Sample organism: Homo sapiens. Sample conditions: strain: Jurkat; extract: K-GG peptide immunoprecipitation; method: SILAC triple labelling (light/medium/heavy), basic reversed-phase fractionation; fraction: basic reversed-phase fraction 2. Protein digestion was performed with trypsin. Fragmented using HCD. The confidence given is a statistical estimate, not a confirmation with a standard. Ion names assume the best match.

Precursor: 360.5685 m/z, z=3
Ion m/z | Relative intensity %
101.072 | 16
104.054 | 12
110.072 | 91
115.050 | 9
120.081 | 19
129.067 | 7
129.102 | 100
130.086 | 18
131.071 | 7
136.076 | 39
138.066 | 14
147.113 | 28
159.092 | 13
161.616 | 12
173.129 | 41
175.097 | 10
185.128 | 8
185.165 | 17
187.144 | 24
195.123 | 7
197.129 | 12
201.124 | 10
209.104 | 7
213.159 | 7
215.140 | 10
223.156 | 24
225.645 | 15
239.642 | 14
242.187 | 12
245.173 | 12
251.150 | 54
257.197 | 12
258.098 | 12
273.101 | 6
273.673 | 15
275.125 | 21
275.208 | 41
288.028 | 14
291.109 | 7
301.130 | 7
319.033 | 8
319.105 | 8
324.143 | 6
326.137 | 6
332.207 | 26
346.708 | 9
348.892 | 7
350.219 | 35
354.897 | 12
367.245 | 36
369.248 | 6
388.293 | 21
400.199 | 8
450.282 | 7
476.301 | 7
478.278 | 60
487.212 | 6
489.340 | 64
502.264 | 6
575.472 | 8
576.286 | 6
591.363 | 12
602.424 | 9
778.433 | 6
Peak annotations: Q immonium (101.072), H immonium (110.072), y1-H2O (129.102), y1-NH3 (130.086), y1 (147.113), int. LV-CO (185.165), int. IT-CO (187.144), int. IT-H2O (197.129), int. LV (213.159), int. IT (215.140), a2 (223.156), b4^2+ (239.642), int. IK (242.187), y4^2+ (245.173), b2 (251.150), y2-H2O (257.197), y2 (275.208), b3-H2O (332.207), b6^2+ (346.708), b3 (350.219), parent-NH3^3+ (354.897), y3 (388.293), a4 (450.282), b4 (478.278), y4 (489.340), b5 (591.363), y5 (602.424)
Top candidate: HLVQITIKK [99%]
Modifications: none; Calculated monoisotopic mass: 1078.6863 Da; Source protein: Translation initiation factor IF-3, mitochondrial (MTIF3, Q9H2K0); Residues: 187-195; Protein's organism: Homo sapiens